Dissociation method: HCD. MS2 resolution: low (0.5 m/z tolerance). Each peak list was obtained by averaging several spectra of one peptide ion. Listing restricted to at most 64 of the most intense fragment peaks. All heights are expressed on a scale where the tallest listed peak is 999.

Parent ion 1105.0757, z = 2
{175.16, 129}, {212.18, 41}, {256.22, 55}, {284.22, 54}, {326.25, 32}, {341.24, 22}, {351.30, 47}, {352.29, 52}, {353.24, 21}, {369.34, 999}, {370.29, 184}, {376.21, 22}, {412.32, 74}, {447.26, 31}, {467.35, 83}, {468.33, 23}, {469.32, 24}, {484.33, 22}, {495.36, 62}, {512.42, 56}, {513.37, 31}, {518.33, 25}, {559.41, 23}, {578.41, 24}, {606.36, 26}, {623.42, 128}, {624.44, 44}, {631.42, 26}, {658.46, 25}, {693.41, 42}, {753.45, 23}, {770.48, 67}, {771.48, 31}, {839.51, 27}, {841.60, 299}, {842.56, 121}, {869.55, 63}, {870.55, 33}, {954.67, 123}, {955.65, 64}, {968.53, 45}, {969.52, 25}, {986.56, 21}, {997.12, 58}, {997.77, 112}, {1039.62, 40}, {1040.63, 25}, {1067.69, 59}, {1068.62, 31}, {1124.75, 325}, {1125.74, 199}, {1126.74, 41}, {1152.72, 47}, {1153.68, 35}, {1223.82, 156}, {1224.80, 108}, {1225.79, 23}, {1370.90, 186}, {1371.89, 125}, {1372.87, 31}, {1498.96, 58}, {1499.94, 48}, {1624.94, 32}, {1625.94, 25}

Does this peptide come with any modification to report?
No modification to report.

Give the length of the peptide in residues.
Residues: 20.

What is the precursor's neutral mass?
The value is 2208.137 Da, the product of (m/z − 1.00728) and 2.

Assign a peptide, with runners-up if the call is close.
ESPGGPWQFVGLLPLFDPPR
P(correct): 0.99

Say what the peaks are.
175.16 (y1) | 369.34 (y3) | 484.33 (y4) | 631.42 (y5) | 841.60 (y7) | 954.67 (y8) | 1124.75 (y10) | 1223.82 (y11) | 1370.90 (y12) | 1498.96 (y13) | 997.12 (y18++) | 839.51 (b8) | 986.56 (b9) | 351.30 (y3-H2O) | 352.29 (y3-NH3) | 467.35 (y4-NH3) | 693.41 (b7-H2O) | 968.53 (b9-H2O) | 370.29 (y3 isotope) | 468.33 (y4-NH3 isotope) | 842.56 (y7 isotope) | 955.65 (y8 isotope) | 1125.74 (y10 isotope) | 1224.80 (y11 isotope) | 1371.89 (y12 isotope) | 1499.94 (y13 isotope)

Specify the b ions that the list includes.
b8 and b9.

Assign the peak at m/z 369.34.
The peak at m/z 369.34 belongs to y3, i.e. the last 3 residues (PPR), charge 1+.

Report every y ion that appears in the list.
y1, y3, y4, y5, y7, y8, y10, y11, y12, y13 and y18.

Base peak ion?
The m/z 369.34 peak is y3, meaning the last 3 residues (PPR), charge 1+.